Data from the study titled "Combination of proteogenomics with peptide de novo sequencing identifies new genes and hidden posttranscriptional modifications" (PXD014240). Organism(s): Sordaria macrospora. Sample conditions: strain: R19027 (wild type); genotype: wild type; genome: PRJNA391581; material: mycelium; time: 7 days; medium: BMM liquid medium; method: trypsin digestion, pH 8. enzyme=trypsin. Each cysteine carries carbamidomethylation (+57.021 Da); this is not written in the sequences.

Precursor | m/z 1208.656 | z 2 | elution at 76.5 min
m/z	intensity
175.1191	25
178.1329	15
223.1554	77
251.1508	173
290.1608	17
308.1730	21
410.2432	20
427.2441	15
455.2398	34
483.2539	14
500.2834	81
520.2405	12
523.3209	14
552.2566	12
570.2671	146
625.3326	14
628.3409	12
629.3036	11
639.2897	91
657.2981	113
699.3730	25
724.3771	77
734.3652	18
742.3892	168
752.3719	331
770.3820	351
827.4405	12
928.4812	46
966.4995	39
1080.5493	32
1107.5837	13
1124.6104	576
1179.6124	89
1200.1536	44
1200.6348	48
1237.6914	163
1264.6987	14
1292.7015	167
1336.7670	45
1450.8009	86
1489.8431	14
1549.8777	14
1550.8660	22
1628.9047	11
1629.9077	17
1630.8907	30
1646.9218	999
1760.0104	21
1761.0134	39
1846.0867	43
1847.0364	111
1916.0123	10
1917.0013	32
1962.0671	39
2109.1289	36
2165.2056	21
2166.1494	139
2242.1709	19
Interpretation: HLGFDSIPVNVIPVTQAQPVER, secure
Chemical formula: C109H174N30O32
Monoisotopic mass: 2415.2910 Da
Share of listed intensity explained: 93%
Bonds covered: 17 of 21
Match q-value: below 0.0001
Protein: 40S ribosomal protein S17 (SMACR_07374, A0A8S8ZJZ2)
Organism: Sordaria macrospora
Measured neutral mass: 2415.297 Da
Order not fixed by the main ion series: H1-L2, P13-V14, P19-E21
Explained peaks:
175.12	y1
223.16	a2
251.15	b2
290.16	b3-H2O
308.17	b3
427.24	a4
455.24	b4
483.25	y4-NH3
500.28	y4
523.32	int. PVNVI
552.26	b5-H2O
570.27	b5
625.33	int. PVTQAQ
628.34	y5
629.30	a6
639.29	b6-H2O
657.30	b6
699.37	y6
742.39	a7
752.37	b7-H2O
770.38	b7
827.44	y7
928.48	y8
966.50	b9
1080.55	b10
1107.58	y10-NH3
1124.61	y10
1179.61	b11
1200.15	parent-NH3^2+
1237.69	y11
1264.70	a12
1292.70	b12
1336.77	y12
1450.80	y13
1549.88	y14
1628.90	y15-H2O
1629.91	y15-NH3
1646.92	y15
1760.01	y16
1761.01	y16 isotope
1847.04	y17
1917.00	b18
1962.07	y18
2109.13	y19
2166.15	y20
2242.17	b21